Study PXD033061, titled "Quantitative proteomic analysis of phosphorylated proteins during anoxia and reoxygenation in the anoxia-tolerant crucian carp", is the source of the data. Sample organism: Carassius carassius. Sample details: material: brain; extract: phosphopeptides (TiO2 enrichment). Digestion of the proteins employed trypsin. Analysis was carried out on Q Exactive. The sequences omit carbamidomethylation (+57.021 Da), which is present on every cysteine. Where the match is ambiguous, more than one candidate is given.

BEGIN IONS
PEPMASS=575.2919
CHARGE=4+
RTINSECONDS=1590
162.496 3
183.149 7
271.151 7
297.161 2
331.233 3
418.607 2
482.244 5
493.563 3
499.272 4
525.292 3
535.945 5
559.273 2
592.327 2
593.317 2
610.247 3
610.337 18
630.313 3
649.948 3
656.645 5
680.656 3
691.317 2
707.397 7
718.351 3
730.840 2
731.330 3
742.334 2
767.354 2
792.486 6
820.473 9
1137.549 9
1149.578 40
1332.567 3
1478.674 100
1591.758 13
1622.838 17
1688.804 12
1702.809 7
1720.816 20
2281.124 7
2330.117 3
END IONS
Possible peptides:
- RNPNKPLPEDNEEYRDALK | very strong
Chemical formula: C98H156N30O34; Theoretical neutral mass: 2297.1400 Da; Explained intensity: 71%; Neutral mass: 2297.138 Da; Residues the ladder does not order: R1-N2, P3-N4, E9-D10, N11-D16, A17-K19
Peak labels:
* 271.151 = b2+
* 297.161 = b5-NH3++
* 331.233 = y3+
* 482.244 = b4+
* 493.563 = y12+++
* 592.327 = b5-H2O+
* 593.317 = b5-NH3+
* 610.337 = b5+
* 656.645 = b16+++
* 691.317 = y11++
* 707.397 = b6+
* 730.840 = y12-H2O++
* 731.330 = y12-NH3++
* 792.486 = a7+
* 820.473 = b7+
* 1137.549 = y9+
* 1149.578 = parent++
* 1478.674 = y12+
* 1591.758 = y13+
* 1688.804 = y14+